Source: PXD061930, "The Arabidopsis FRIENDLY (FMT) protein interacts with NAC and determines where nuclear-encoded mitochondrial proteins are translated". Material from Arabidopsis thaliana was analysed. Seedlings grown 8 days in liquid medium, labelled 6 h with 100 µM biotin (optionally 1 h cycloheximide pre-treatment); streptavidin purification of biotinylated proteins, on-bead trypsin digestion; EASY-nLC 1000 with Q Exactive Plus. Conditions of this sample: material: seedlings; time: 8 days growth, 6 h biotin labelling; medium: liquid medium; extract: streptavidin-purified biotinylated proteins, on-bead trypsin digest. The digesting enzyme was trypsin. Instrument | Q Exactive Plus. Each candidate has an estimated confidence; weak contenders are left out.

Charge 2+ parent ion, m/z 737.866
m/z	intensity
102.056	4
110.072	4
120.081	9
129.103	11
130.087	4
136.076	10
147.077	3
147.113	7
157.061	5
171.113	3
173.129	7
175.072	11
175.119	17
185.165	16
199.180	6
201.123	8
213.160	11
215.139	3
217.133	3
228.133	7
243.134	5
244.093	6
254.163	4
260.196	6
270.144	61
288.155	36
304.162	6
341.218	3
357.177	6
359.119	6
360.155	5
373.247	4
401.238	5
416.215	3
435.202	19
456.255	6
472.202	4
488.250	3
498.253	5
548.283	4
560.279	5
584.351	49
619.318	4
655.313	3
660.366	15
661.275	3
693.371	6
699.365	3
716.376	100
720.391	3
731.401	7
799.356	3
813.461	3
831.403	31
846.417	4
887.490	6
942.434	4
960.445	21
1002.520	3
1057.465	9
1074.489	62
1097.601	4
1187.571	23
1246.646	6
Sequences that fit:
* SSLLNEDPAIMER | near certain
Mods: none
Monoisotopic mass: 1473.7133 Da
Bonds covered: 11 of 12
Observed mass: 1473.717 Da
Cleavage: one end was not made by the enzyme
Residues whose order the peaks leave open: none
Peaks accounted for:
- Imm-E, 102.056
- a2+, 147.077
- b2-H2O+, 157.061
- SL-CO internal, 173.129
- b2+, 175.072
- y1+, 175.119
- SL internal, 201.123
- LN internal, 228.133
- NE internal, 244.093
- b3-H2O+, 270.144
- b3+, 288.155
- y2+, 304.162
- LLN internal, 341.218
- LNE internal, 357.177
- NED internal, 359.119
- a4+, 373.247
- b4+, 401.238
- y3+, 435.202
- LNED internal, 472.202
- b5-NH3+, 498.253
- y4+, 548.283
- y5+, 619.318
- y6+, 716.376
- y7+, 831.403
- y8-H2O+, 942.434
- y8+, 960.445
- y9-NH3+, 1057.465
- y9+, 1074.489
- y10+, 1187.571